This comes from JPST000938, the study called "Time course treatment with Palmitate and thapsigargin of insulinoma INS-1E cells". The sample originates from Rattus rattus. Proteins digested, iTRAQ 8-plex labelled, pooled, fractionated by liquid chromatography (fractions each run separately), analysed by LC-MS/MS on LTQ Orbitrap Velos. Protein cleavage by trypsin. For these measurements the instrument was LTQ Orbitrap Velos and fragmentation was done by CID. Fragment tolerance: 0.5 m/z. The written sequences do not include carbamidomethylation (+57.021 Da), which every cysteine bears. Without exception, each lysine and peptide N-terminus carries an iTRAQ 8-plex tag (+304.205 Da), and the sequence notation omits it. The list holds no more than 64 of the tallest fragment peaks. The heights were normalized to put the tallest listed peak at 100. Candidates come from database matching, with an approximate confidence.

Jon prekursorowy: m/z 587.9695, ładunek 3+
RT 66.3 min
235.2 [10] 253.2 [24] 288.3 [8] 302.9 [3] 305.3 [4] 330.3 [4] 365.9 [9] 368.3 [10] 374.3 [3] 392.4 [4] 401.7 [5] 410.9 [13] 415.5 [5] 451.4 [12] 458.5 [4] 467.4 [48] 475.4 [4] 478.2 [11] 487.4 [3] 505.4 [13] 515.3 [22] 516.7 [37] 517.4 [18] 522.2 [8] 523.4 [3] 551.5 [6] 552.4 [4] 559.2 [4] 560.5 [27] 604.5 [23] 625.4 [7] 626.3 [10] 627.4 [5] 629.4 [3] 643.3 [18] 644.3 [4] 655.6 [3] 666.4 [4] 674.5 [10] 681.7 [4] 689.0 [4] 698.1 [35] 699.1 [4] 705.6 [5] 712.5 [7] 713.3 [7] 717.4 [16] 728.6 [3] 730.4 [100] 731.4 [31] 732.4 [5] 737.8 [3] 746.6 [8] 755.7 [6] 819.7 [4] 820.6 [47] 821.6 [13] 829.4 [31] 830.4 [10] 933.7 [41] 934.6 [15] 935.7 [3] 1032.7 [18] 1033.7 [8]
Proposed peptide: SIVTDLVSQM[+15.9949]DPH
Confidence in the match: near certain
Modifications: oxidation on M10; Formula: C68[13C]7H124N19[15N]O26S; Intensity explained: 78%; Bond coverage: 11 of 12; Neutral mass: 1760.887 Da; Stretches of unproven order: P12-H13
Fragment ions: y2-H2O = 235.2, y2 = 253.2, y6(2+) = 365.9, y3 = 368.3, b1 = 392.4, b5(2+) = 410.9, y7(2+) = 415.5, b6(2+) = 467.4, b2-H2O = 487.4, b2 = 505.4, y4 = 515.3, b7(2+) = 516.7, b8(2+) = 560.5, b3 = 604.5, y5-H2O = 625.4, y5-NH3 = 626.3, y5-NH3 isotope = 627.4, y11(2+) = 629.4, y5 = 643.3, y5 isotope = 644.3, b10(2+) = 698.1, b4 = 705.6, y6-NH3 = 713.3, y6 = 730.4, y6 isotope = 731.4, b5 = 820.6, b5 isotope = 821.6, y7 = 829.4, y7 isotope = 830.4, b6 = 933.7, b6 isotope = 934.6, b7 = 1032.7, b7 isotope = 1033.7